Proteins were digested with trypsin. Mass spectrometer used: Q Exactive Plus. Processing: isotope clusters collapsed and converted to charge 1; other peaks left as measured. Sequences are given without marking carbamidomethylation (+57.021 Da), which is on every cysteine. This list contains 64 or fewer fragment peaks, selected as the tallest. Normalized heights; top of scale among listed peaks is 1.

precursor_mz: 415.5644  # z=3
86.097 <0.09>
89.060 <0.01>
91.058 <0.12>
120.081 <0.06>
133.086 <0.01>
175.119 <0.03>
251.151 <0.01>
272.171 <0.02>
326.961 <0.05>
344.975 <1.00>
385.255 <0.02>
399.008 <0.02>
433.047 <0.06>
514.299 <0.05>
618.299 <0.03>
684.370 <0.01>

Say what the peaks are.
86.097 (immonium L/I), 120.081 (immonium F), 175.119 (y1), 251.151 (b2), 272.171 (y2), 385.255 (y3), 514.299 (y4), 618.299 (b5)

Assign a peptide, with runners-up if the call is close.
IHGYFIELPR (confidence 99%)

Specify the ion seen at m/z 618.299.
The signal at m/z 618.299 corresponds to b5, namely the first 5 residues (IHGYF), charge 1+.

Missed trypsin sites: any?
Zero.

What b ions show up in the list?
b2 and b5.

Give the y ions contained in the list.
y1, y2, y3 and y4.